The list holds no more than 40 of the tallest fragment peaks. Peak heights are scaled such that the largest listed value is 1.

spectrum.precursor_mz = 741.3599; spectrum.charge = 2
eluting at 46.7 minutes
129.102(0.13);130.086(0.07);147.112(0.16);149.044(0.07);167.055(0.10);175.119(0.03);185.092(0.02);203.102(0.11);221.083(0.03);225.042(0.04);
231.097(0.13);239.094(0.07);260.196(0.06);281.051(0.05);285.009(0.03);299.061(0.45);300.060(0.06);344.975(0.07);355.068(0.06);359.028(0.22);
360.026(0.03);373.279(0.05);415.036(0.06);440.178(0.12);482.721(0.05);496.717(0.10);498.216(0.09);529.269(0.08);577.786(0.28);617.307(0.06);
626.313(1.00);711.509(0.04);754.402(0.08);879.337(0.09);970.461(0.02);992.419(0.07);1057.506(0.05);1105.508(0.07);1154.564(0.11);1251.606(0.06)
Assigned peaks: 129.102 is y1-H2O+; 130.086 is y1-NH3+; 147.112 is y1+; 185.092 is int PS; 203.102 is a2+; 231.097 is b2+; 260.196 is y2+; 373.279 is y3+; 498.216 is int PPSTN(+0.98); 577.786 is y10++; 617.307 is y11-H2O++; 626.313 is y11++; 754.402 is y6+; 1057.506 is y9+; 1154.564 is y10+; 1251.606 is y11+
Matches:
#1 TEPPSTN(+0.98)HEDILK [confident, 99%]
PTMs: deamidation on N7; Calculated monoisotopic mass: 1480.7046 Da; Intensity explained: 55%; Bonds covered: 7 of 12; From protein: Fibrous sheath-interacting protein 2 (FSIP2, Q5CZC0); Position in protein: 1070-1082; Order taken from the database: T1-E2, S5-N7, H8-D10

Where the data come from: In terms of species, the sample is from Homo sapiens. Experimental condition: material: ejaculated spermatozoa. The digestion used trypsin. Method used for fragmentation: HCD.